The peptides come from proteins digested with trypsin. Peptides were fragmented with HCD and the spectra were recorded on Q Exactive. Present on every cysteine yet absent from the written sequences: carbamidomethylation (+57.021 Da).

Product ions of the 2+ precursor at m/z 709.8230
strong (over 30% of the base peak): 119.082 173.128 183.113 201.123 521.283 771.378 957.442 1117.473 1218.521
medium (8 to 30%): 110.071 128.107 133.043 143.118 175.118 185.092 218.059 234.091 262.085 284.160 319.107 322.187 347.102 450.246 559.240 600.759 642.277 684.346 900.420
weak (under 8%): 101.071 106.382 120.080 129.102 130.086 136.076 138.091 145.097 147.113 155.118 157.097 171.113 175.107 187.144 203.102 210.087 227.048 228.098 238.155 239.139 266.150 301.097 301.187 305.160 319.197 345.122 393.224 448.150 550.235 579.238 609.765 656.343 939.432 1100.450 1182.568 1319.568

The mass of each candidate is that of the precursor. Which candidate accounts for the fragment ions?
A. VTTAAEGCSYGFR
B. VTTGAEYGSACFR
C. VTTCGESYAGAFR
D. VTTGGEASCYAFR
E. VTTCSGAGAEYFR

C, i.e. VTTCGESYAGAFR.

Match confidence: 0.99
Annotated peaks: 175.118 -> y1 | 322.187 -> y2 | 393.224 -> y3 | 450.246 -> y4 | 521.283 -> y5 | 684.346 -> y6 | 771.378 -> y7 | 900.420 -> y8 | 957.442 -> y9 | 1117.473 -> y10 | 559.240 -> y10 2+ | 1218.521 -> y11 | 609.765 -> y11 2+ | 1319.568 -> y12 | 201.123 -> b2 | 305.160 -> y2-NH3 | 939.432 -> y9-H2O | 1100.450 -> y10-NH3 | 550.235 -> y10-H2O 2+ | 600.759 -> y11-H2O 2+ | 183.113 -> b2-H2O | 284.160 -> b3-H2O | 173.128 -> a2 | 175.107 -> int. TT-CO | 185.092 -> int. TT-H2O | 203.102 -> int. TT | 218.059 -> int. CG | 234.091 -> int. TC-CO | 262.085 -> int. TC | 301.097 -> int. TCG-H2O | 319.107 -> int. TCG | 347.102 -> int. CGE | 448.150 -> int. TCGE | 120.080 -> immonium F | 133.043 -> immonium C(cam) | 136.076 -> immonium Y